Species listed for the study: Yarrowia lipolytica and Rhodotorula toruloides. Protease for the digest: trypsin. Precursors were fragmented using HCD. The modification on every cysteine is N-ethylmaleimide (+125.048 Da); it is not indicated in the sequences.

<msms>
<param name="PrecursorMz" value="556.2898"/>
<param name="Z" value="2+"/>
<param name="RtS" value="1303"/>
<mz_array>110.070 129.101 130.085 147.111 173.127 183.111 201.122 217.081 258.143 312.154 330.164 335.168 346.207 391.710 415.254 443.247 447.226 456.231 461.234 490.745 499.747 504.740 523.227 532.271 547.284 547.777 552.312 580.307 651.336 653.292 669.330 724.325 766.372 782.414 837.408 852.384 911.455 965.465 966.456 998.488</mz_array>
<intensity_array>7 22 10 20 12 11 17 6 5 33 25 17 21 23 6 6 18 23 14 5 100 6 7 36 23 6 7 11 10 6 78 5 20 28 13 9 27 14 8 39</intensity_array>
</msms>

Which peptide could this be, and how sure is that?
ISEIHADAQK
Confidence: confident

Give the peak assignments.
y1 (147.111); y3 (346.207); y4 (461.234); y5 (532.271); y6 (669.330); y6^2 (335.168); y7 (782.414); y7^2 (391.710); y8 (911.455); y8^2 (456.231); y9 (998.488); y9^2 (499.747); b2 (201.122); b3 (330.164); b4 (443.247); b5 (580.307); b7 (766.372); b8 (837.408); b9 (965.465); y1-H2O (129.101); y1-NH3 (130.085); y2-NH3 (258.143); y8-H2O^2 (447.226); y9-H2O^2 (490.745); b2-H2O (183.111); b3-H2O (312.154); a2 (173.127); a4 (415.254); a5 (552.312); parent-H2O^2 (547.284); parent-NH3^2 (547.777); internal-SE (217.081); imm. H (110.070)

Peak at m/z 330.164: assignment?
m/z 330.164 = b3; the first 3 residues (ISE), charge 1+.

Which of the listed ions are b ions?
b2, b3, b4, b5, b7, b8 and b9.